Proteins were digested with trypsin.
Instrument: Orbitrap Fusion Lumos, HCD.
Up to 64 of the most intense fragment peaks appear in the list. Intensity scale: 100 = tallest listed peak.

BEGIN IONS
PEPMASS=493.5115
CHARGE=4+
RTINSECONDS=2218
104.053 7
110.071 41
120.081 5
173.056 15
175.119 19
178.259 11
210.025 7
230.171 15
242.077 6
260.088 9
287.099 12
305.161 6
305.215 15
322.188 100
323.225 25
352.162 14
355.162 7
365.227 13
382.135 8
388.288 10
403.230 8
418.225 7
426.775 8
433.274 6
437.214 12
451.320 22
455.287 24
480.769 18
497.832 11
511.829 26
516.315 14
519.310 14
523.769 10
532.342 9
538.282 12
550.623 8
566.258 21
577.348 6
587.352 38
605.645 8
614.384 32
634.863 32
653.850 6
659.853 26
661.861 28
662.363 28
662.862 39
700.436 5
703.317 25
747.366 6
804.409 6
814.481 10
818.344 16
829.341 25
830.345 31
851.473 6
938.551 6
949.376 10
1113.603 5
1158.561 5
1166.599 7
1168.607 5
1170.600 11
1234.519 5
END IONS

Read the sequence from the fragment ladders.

The precursor has m/z 493.5115 and charge 4+, which gives a neutral mass of 1970.017 Da.

Series: y; read from: C-terminus; start: water plus a proton (19.018):
y1 175.119: +156.101 = R
y2 322.188: +147.069 = F
y3 437.214: +115.026 = D
y4 566.258: +129.044 = E
y5 703.317: +137.059 = H
y6 818.344: +115.027 = D
y7 949.376: +131.032 = M
y? 1234.519: +285.143 = possibly E + R, or V + W
Remainder from the last y ion to MH+: 736.51 = K(+304.21) with the terminal +304.21

That gives (tmtpro)-K(tmtpro)[gap 285.143]MDHEDFR; these steps do not settle the rest.

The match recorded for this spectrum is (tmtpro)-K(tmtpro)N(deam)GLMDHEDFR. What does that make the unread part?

285.143 Da is N(deam)GL, whose residues add up to 285.132.
The whole peptide comes to 1970.018 Da, against 1970.017 measured.

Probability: 99%
Peak identities: 104.05 = immonium M, 110.07 = immonium H, 120.08 = immonium F, 175.12 = y1, 305.16 = y2-NH3, 305.22 = whole tag, 322.19 = y2, 352.16 = y5²⁺, 382.14 = DHE internal, 426.78 = b2²⁺, 437.21 = y3, 455.29 = b3²⁺, 511.83 = b4²⁺, 550.62 = b9³⁺, 566.26 = y4, 577.35 = b5²⁺, 634.86 = b6²⁺, 703.32 = y5, 818.34 = y6, 949.38 = y7, 1234.52 = y10